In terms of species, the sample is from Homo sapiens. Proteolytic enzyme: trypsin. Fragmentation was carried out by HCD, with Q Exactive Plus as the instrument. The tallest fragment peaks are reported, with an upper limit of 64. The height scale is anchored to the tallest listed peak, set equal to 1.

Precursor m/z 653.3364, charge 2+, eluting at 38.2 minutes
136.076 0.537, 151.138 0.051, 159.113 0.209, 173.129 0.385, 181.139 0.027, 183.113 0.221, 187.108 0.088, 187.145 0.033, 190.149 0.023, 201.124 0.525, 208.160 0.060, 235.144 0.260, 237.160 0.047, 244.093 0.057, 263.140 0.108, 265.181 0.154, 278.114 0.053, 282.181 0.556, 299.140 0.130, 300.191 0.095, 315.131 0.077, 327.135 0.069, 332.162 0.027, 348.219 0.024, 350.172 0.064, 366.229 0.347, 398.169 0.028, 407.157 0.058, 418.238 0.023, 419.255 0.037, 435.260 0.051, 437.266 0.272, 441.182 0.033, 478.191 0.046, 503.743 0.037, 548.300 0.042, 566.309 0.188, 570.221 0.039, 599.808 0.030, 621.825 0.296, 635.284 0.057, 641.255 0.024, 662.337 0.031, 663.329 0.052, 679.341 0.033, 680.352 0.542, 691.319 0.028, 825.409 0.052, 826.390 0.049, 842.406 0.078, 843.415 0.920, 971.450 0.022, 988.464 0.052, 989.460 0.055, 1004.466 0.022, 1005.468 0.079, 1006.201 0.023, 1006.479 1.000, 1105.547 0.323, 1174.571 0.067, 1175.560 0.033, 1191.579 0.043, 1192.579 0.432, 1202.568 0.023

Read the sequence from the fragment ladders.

The precursor sits at m/z 653.3364 with charge 2+, so the neutral mass is 1304.658 Da.

y series, read from the C-terminus, beginning at water plus a proton (19.018):
y1 151.138: +132.120 = K(+4.03)
y2 208.160: +57.022 = G
y3 265.181: +57.021 = G
y4 366.229: +101.048 = T
y5 437.266: +71.037 = A
y6 566.309: +129.043 = E
y7 680.352: +114.043 = N
y8 843.415: +163.063 = Y
y9 1006.479: +163.064 = Y
y10 1105.547: +99.068 = V
y11 1192.579: +87.032 = S
Last y ion to MH+: 113.09 = L/I

b ladder as read from the N-terminus, with a proton (1.007) as the base:
b2 201.124: +200.117 = a gap, perhaps L/I + S, or T + V
b3 300.191: +99.067 = V

The peptide matched here is ISVYYNEATGGK[Label:2H(4)]; its mass is calculated as 1304.655 Da. These steps cannot tell L from I.

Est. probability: 99%
Identified fragments:
| m/z | ion |
|---|---|
| 151.138 | y1+ |
| 208.160 | y2+ |
| 265.181 | y3+ |
| 366.229 | y4+ |
| 437.266 | y5+ |
| 566.309 | y6+ |
| 680.352 | y7+ |
| 843.415 | y8+ |
| 1006.479 | y9+ |
| 503.743 | y9++ |
| 1105.547 | y10+ |
| 1192.579 | y11+ |
| 201.124 | b2+ |
| 300.191 | b3+ |
| 190.149 | y2-H2O+ |
| 348.219 | y4-H2O+ |
| 419.255 | y5-H2O+ |
| 548.300 | y6-H2O+ |
| 662.337 | y7-H2O+ |
| 663.329 | y7-NH3+ |
| 825.409 | y8-H2O+ |
| 826.390 | y8-NH3+ |
| 988.464 | y9-H2O+ |
| 989.460 | y9-NH3+ |
| 1174.571 | y11-H2O+ |
| 1175.560 | y11-NH3+ |
| 183.113 | b2-H2O+ |
| 282.181 | b3-H2O+ |
| 173.129 | a2+ |
| 159.113 | int(SV-CO) |
| 187.108 | int(SV) |
| 235.144 | int(VY-CO) |
| 244.093 | int(NE) |
| 263.140 | int(VY) |
| 278.114 | int(YN) |
| 299.140 | int(YY-CO) |
| 315.131 | int(NEA) |
| 327.135 | int(YY) |
| 332.162 | int(SVY-H2O) |
| 350.172 | int(SVY) |
| 407.157 | int(YNE) |
| 478.191 | int(YNEA) |
| 570.221 | int(YYNE) |
| 136.076 | Imm-Y |